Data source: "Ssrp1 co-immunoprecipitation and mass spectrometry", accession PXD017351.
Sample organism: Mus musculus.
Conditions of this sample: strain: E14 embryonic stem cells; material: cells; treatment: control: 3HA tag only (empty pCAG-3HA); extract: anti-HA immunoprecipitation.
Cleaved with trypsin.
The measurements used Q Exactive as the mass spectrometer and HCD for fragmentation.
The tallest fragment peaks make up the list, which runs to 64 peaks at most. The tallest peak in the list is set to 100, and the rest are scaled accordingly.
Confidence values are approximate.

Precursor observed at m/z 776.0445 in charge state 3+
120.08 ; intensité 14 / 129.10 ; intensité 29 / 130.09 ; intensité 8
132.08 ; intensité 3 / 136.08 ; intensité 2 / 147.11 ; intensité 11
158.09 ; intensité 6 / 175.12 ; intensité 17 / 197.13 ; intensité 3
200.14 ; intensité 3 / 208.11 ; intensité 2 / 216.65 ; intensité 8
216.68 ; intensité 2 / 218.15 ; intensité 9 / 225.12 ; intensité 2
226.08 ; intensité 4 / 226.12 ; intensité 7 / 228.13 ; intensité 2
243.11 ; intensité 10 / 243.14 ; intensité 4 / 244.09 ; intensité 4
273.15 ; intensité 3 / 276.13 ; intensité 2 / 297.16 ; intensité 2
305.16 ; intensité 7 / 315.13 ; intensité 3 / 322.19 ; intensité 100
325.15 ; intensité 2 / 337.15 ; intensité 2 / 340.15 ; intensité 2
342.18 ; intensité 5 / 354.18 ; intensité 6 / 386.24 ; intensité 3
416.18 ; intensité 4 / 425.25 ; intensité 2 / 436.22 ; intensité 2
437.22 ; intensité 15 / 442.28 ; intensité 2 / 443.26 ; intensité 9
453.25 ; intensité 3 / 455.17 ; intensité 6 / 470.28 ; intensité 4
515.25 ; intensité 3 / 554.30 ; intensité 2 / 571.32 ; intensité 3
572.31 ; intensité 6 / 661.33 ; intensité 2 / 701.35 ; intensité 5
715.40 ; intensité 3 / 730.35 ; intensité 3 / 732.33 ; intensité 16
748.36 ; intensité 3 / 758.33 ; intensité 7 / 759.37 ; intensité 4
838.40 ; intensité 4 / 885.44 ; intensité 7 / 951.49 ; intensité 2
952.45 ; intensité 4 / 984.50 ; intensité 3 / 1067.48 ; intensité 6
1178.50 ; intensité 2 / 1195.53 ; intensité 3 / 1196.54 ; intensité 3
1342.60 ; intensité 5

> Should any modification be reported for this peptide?
No, nothing to report.

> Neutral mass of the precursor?
2325.112 Da [(m/z − 1.00728) × 3].

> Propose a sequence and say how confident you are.
KNQVTAQDVFQDNHEEGPAAK
Posterior probability: 0.99

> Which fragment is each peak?
120.08: immonium F
129.10: y1-18
130.09: y1-17
147.11: y1
200.14: y2-18
218.15: y2
226.12: b2-17
243.14: b2
297.16: int GPAA
315.13: int AQD
342.18: y7-18^2+
354.18: b3-17
386.24: y4
416.18: int TAQD
442.28: a4
443.26: y5
453.25: b4-17
470.28: b4
554.30: b5-17
571.32: b5
572.31: y6
701.35: y7
838.40: y8
885.44: b8
952.45: y9
984.50: b9
1067.48: y10
1178.50: y11-17
1195.53: y11
1196.54: y11 iso1
1342.60: y12